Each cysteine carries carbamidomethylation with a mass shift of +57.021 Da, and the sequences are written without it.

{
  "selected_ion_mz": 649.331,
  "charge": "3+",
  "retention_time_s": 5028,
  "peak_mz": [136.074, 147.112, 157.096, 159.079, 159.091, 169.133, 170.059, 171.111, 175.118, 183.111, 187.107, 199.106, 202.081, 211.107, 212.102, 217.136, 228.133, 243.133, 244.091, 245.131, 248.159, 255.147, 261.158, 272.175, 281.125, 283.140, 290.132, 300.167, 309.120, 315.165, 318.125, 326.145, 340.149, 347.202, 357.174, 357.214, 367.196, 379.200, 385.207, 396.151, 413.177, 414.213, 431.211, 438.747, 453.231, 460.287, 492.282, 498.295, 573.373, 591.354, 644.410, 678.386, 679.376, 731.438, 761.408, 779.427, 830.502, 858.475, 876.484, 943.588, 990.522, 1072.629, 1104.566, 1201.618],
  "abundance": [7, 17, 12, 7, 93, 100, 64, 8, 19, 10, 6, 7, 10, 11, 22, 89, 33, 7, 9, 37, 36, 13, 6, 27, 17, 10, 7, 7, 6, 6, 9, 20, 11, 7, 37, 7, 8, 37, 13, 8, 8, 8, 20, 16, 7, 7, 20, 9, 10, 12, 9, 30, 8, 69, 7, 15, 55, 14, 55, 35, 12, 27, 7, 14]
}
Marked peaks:
y1	147.112
immonium W	159.091
a2	217.136
b2	245.131
y2	248.159
internal-LNS	315.165
internal-PNN	326.145
y3	379.200
internal-PTSV	385.207
internal-NSPN	413.177
internal-WLN	414.213
b3	431.211
y8(2+)	438.747
y4	492.282
y5	591.354
y6	678.386
y7-18	761.408
y7	779.427
y8-18	858.475
y8	876.484
y9	990.522
y10	1104.566
y11	1201.618
Sequence: LMWLNSPNNPTSVIMTK (prob. 0.99)
Molecular formula: C86H140N22O25S2
Matched intensity: 44%
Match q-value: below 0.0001
Protein: Aminotransferase (dapL, A0A0K2G7A0)
Protein positions: 173-189
Species: Nitrospira moscoviensis
Measured neutral mass: 1944.971 Da
Stretches of unproven order: L1-M2, L4-S6

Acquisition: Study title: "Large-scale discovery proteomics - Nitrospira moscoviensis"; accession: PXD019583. Sample source (organism): Nitrospira moscoviensis. Recorded for this sample: run type: fraction series; strain: M-1; genome: NZ_CP011801.1; material: cells; medium: NOB mineral salts medium with nitrite; setting: membrane bioreactor, steady state; extract: soluble protein fraction, high pH reversed-phase fractionated; fraction: high pH fraction 8. Cleaved with trypsin. Run on Q Exactive.